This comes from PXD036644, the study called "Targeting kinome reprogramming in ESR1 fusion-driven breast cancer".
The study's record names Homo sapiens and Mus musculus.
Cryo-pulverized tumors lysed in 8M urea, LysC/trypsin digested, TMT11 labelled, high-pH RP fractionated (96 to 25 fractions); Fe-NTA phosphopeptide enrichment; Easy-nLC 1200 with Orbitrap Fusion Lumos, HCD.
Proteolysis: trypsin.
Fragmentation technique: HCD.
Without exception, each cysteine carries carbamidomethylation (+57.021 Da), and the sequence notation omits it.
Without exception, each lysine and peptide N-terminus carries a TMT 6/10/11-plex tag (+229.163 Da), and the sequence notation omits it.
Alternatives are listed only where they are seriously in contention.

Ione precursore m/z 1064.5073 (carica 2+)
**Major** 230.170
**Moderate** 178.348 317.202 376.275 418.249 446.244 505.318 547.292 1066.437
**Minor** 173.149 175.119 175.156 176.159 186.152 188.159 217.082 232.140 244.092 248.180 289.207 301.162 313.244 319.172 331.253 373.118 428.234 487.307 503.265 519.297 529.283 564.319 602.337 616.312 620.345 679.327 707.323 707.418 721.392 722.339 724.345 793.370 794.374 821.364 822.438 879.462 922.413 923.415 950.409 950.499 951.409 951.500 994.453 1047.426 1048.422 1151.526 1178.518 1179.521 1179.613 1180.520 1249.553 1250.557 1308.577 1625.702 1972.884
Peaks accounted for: {"y1 +K": 376.275, "y2 +E": 505.318, "y3 +D": 620.345, "y4 +T": 721.392, "y5 +T": 822.438, "y6 +G": 879.462, "y7 +A": 950.499, "b1 +S": 317.202, "b2 +E": 446.244, "b3 +T": 547.292, "b4 +C": 707.323, "b5 +N": 821.364, "b6 +E": 950.409, "b8 +DL": 1178.518, "b9 +A": 1249.553, "y2-H2O": 487.307, "y3-H2O": 602.337, "b2-H2O": 428.234, "b3-H2O": 529.283, "b7-H2O": 1047.426, "a1": 289.207, "a2": 418.249, "a3": 519.297, "a4": 679.327, "a5": 793.370, "a6": 922.413, "TD internal": 217.082, "NE internal": 244.092, "whole tag": 230.170}
Best hit: SETCNEDLAGTTDEK
Certainty: 99%
Modifications: only the fixed ones
Elemental formula: C80[13C]8H144N20[15N]2O36S
Precursor error: -2.0 ppm
Matched intensity: 63%
Backbone bonds with an ion: 13 of 14
Species: Homo sapiens
Neutral mass: 2127.000 Da
Order not shown by the fragments: D7-L8